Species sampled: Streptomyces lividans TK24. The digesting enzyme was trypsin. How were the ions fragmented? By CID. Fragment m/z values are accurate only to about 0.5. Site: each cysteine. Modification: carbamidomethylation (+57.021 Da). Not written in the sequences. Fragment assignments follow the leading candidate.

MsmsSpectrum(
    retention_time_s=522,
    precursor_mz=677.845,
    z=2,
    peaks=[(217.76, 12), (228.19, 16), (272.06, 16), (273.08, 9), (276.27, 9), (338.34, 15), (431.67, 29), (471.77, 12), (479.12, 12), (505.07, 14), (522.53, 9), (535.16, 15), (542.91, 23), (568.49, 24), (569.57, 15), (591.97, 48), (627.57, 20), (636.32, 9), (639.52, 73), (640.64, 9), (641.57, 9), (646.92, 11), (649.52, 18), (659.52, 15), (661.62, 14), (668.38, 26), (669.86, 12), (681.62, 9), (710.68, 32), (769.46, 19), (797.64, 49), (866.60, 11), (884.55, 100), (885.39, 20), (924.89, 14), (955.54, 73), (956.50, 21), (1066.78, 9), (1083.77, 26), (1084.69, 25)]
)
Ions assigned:
m/z 568.49: y5
m/z 639.52: y6 +A
m/z 710.68: y7 +A
m/z 797.64: y8 +S
m/z 884.55: y9 +S
m/z 955.54: y10 +A
m/z 1083.77: y11 +Q
m/z 591.97: y12(2+) +V
m/z 866.60: y9-H2O
m/z 769.46: b9-H2O
m/z 627.57: b7-H2O or y13(2+)
m/z 640.64: y6 isotope
m/z 885.39: y9 isotope
m/z 956.50: y10 isotope
First choice: TAVQASSAAHNAAR
Probability correct: 0.99
Formula: C54H91N21O20
Theoretical neutral mass: 1353.6749 Da
Cleavages seen: 8 of 13
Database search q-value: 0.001